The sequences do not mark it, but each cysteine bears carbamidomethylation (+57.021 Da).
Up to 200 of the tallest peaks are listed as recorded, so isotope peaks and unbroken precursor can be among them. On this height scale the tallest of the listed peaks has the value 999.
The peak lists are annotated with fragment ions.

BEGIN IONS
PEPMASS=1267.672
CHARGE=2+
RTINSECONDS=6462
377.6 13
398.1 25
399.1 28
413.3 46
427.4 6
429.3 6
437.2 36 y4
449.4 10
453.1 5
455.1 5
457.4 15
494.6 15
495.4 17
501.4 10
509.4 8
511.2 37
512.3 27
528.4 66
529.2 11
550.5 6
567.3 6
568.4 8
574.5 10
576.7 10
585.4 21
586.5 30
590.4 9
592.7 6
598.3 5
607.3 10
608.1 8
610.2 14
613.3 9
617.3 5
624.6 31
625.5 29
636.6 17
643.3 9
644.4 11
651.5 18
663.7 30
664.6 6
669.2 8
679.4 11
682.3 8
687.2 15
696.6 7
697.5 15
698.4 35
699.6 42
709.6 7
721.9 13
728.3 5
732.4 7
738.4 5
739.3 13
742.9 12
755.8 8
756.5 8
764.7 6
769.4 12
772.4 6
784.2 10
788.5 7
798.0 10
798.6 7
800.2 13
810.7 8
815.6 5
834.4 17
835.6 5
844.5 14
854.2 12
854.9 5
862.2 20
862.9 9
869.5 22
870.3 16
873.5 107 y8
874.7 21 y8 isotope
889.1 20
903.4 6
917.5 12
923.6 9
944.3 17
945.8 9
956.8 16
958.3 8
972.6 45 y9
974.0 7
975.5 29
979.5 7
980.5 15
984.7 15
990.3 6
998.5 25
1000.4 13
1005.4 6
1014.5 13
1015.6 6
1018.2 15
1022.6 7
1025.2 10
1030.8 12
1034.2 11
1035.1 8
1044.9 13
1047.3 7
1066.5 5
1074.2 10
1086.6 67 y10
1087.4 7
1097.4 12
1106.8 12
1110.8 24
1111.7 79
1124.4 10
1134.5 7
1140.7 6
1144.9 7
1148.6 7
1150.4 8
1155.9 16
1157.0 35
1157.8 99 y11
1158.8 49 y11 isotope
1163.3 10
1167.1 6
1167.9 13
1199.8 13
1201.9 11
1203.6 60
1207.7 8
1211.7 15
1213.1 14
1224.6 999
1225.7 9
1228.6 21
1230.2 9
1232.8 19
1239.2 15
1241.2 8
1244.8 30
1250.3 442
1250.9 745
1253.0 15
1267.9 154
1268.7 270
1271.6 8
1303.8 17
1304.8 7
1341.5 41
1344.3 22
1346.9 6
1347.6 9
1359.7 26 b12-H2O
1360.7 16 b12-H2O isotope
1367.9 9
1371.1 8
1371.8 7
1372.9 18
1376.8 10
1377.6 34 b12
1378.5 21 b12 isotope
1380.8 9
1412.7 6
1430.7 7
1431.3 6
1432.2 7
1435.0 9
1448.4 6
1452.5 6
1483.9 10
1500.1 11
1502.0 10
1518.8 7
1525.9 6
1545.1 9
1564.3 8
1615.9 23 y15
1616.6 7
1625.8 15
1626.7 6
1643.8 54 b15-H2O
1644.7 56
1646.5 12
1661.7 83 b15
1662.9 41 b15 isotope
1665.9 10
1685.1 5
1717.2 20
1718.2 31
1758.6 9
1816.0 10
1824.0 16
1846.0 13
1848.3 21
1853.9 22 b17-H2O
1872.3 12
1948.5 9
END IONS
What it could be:
1. EELDSLMTDETIANVPILILGNK(+6) (0.90)
Mods: a heavy SILAC label on K23
Chemical formula: C104[13C]6H186N26O39S
Monoisotopic mass: 2533.3293 Da
Cleavages seen: 6 of 22
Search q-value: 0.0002
Source protein: Small COPII coat GTPase SAR1B (Sar1b, Q9CQC9)
Location: 113-135
Protein's organism: Mus musculus

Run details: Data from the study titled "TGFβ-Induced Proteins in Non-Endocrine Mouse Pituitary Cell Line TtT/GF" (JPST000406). Species sampled: Mus musculus. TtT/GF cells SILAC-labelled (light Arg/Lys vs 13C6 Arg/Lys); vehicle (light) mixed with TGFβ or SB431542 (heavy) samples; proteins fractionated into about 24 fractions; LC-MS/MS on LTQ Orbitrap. Conditions of this sample: strain: TtT/GF; material: cultured cells; silac mix: vehicle (light) and TGFβ (heavy); fraction: fraction 1. The digestion used trypsin. Mass spectrometer used: LTQ Orbitrap. Fragment m/z values are accurate only to about 0.5.